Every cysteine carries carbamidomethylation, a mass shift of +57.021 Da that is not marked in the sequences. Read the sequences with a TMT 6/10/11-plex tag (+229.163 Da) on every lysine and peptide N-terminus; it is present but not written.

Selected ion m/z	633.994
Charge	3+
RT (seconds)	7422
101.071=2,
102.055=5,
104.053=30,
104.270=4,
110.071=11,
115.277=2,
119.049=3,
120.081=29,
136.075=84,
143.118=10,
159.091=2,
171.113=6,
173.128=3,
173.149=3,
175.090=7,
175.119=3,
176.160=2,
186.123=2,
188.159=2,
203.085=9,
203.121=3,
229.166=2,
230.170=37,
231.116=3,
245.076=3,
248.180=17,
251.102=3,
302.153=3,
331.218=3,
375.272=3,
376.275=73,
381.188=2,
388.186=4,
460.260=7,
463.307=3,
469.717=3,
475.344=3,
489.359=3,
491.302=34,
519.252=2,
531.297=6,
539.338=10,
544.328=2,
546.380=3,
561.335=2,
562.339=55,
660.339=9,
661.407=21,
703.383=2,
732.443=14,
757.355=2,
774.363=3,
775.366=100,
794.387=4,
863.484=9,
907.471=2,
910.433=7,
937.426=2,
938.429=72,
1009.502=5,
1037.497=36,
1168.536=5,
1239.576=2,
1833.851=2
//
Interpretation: TEAEDYVMAVADK
Chance of being right: 99%
Mods: only the fixed ones
Chemical formula: C77[13C]8H136N16[15N]2O28S
Calculated monoisotopic mass: 1898.9701 Da
Neutral mass: 1898.960 Da
Peak labels: y1 = 376.28 | y2 = 491.30 | y3 = 562.34 | y4 = 661.41 | y5 = 732.44 | y6 = 863.48 | b1 = 331.22 | b2 = 460.26 | b3 = 531.30 | b4 = 660.34 | b5 = 775.37 | b6 = 938.43 | b7 = 1037.50 | b8 = 1168.54 | b9 = 1239.58 | y3-H2O = 544.33 | b5-H2O = 757.36 | a6 = 910.43 | a7 = 1009.50 | AV-CO internal = 143.12 | AV internal = 171.11 | MA-CO internal = 175.09 | MA internal = 203.09 | VM-CO internal = 203.12 | VM internal = 231.12 | ED internal = 245.08 | VMA internal = 302.15 | E immonium = 102.06 | M immonium = 104.05 | Y immonium = 136.08 | cleaved tag = 230.17

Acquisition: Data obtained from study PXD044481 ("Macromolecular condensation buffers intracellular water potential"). The sample originates from Mus musculus. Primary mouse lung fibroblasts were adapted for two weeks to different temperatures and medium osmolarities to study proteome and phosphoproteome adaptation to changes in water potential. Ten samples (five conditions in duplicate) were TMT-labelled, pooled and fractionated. Sample details: material: primary lung fibroblasts; tmt channels: control, hypoosmotic, hyperosmotic, low temperature, high temperature (duplicates) mixed in one run. Digested with trypsin. Instrument used: Q Exactive. Fragmentation used: HCD.